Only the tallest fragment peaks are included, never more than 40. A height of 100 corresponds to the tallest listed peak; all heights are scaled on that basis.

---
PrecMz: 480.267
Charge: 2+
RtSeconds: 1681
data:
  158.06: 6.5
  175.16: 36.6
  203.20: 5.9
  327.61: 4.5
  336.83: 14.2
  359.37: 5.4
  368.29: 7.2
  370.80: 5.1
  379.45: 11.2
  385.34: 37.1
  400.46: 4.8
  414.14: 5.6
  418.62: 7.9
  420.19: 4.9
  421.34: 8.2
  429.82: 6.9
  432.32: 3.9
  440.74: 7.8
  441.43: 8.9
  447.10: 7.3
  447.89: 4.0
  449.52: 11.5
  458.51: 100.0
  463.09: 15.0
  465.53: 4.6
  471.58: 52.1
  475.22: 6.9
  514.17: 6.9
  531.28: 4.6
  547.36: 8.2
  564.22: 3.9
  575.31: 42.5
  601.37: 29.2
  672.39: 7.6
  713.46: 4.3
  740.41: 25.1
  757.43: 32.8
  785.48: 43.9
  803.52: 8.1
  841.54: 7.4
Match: TTRSEPIR, confident, 99%
Chemical formula: C39H70N14O14; Taxon: Pogona vitticeps; Residues whose order the peaks leave open: S4-E5
Ions assigned:
ion	m/z
y3	385.34
y5	601.37
y6	757.43
y6(2+)	379.45
y7(2+)	429.82
b2	203.20
b3	359.37
b5	575.31
b6	672.39
b6(2+)	336.83
b7	785.48
y1-17	158.06
y3-17	368.29
y6-17	740.41
y7-17	841.54
a5	547.36
y1 or a2	175.16
precursor-18(2+)	471.58

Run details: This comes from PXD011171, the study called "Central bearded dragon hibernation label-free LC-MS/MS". The sample originates from Pogona vitticeps. Proteolytic enzyme: trypsin. Acquired on Orbitrap Fusion Lumos. Fragment m/z values are accurate only to about 0.5.